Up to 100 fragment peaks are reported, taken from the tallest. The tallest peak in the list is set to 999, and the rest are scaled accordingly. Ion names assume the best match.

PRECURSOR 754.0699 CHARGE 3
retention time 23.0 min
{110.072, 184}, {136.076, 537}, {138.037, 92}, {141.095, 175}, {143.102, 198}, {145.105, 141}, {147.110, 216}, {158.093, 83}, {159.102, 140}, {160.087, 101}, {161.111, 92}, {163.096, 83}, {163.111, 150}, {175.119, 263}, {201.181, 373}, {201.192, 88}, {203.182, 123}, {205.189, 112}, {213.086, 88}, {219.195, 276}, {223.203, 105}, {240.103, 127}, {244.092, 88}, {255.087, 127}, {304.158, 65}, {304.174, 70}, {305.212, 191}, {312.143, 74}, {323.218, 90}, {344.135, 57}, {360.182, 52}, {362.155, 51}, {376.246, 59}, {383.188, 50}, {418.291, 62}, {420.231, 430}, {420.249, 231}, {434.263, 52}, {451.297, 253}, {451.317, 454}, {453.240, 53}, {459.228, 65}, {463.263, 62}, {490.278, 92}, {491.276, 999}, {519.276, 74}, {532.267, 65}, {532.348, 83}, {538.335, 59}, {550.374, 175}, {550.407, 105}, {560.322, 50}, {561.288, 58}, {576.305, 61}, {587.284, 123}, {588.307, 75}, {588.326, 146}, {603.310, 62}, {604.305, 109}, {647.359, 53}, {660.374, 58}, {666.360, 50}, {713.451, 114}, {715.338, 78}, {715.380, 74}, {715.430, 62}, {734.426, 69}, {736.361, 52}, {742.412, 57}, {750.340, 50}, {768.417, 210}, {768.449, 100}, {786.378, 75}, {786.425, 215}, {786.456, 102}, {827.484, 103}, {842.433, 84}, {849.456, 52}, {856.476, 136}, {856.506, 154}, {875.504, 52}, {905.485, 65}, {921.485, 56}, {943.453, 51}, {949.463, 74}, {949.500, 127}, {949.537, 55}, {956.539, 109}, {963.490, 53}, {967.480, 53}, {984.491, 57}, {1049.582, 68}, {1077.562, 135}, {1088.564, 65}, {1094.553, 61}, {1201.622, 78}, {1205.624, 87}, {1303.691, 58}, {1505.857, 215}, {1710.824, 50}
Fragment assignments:
- 451.317: y1
- 713.451: y3
- 827.484: y4
- 956.539: y5
- 491.276: b2
- 588.326: b3
- 786.425: b5
- 949.500: b6
- 1077.562: b7
- 1205.624: b8
- 1710.824: b12
- 647.359: y8-H2O^2
- 768.417: b5-H2O
- 587.284: internal-PPTYQ
- 715.338: internal-PPTYQQ
- 136.076: imm(Y)
- 305.212: cleaved tag
Possible identities: {"[+304.2054]-DAPPTYQQVENYVK[+304.2054]": "confident, 99%"}
Modifications: an iTRAQ 8-plex tag on the N-terminus and an iTRAQ 8-plex tag on K14
Elemental formula: C88[13C]14H158N24[15N]2O31
Calculated mass: 2259.1997 Da
Bonds covered: 11 of 13
Measured neutral mass: 2259.188 Da

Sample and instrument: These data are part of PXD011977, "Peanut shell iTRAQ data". The sample material stems from Arachis hypogaea. The sample: run type: fraction series; material: shell; extract: high-pH reversed-phase peptide fraction; itraq channels: mixed treatment conditions. Digestion enzyme: trypsin. MS instrument: TripleTOF 5600.